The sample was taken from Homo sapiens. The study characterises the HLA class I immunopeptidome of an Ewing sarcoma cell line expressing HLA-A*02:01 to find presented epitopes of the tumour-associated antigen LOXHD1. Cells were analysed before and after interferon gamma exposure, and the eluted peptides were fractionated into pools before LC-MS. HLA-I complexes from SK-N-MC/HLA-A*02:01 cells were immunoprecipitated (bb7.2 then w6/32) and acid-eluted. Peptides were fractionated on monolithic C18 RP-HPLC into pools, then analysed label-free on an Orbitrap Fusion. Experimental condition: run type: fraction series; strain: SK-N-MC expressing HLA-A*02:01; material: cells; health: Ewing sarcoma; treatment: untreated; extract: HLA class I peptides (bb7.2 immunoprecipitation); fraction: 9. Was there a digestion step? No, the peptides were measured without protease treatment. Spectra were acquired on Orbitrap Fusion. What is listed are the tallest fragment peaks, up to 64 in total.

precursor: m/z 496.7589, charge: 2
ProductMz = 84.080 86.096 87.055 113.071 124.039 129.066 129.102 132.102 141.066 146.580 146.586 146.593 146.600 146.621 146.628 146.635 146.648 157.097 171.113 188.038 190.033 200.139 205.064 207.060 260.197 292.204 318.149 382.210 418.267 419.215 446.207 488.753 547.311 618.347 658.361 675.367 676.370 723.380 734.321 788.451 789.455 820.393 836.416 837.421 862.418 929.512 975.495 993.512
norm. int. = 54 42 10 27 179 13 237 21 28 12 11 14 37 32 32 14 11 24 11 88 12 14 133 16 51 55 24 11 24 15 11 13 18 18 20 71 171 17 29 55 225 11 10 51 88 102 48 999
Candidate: GM[+15.9949]LGAESAKL
Certainty: fairly confident, 90%
Modifications: oxidation on M2
Backbone bonds with an ion: 7 of 9
Protein: DNA topoisomerase 2-alpha (TOP2A, P11388)
Measured neutral mass: 991.503 Da
Peak annotations: 205.064 (b_2), 675.367 (y_7), 788.451 (y_8), 84.080 (immonium K-NH3), 260.197 (y_2), 86.096 (immonium L/I), 141.066 (b_2-CH4SO), 418.267 (y_4), 318.149 (b_3), 132.102 (y_1), 547.311 (y_5), 618.347 (y_6), 382.210 (b_5-CH4SO), 446.207 (b_5)